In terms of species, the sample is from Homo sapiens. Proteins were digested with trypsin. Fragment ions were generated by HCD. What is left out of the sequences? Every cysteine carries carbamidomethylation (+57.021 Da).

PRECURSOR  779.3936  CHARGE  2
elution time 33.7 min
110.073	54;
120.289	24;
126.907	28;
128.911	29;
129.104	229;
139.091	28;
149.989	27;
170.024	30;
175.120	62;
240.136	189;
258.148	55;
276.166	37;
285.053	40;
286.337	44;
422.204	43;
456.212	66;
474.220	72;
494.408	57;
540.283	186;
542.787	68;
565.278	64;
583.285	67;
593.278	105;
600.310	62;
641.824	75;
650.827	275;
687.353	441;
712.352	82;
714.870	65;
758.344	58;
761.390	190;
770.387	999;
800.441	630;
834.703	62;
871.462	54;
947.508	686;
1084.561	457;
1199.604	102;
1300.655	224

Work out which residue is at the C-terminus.
R (arginine).

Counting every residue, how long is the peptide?
Its length is 12 residues.

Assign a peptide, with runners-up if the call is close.
1) EKTDHFIFTYTR [almost certain, 99%]

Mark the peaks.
[(110.073, "Imm-H"), (175.120, "y1"), (240.136, "b2-H2O"), (258.148, "b2"), (276.166, "y2"), (422.204, "y3-NH3"), (456.212, "b4-H2O"), (474.220, "b4"), (540.283, "y4"), (542.787, "y8 2+"), (593.278, "b5-H2O"), (600.310, "y9 2+"), (641.824, "y10-H2O 2+"), (650.827, "y10 2+"), (687.353, "y5"), (714.870, "y11 2+"), (758.344, "b6"), (770.387, "precursor-H2O 2+"), (800.441, "y6"), (947.508, "y7"), (1084.561, "y8"), (1199.604, "y9"), (1300.655, "y10")]

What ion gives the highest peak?
m/z 770.387 is due to precursor-H2O 2+, that is, the whole peptide after loss of water.

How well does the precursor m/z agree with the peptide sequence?
The error is +6.6 ppm, given a calculated m/z of 779.3884.

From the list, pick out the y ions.
y1, y2, y4, y5, y6, y7, y8, y9, y10 and y11.

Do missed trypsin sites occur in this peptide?
1 left uncut: after K2.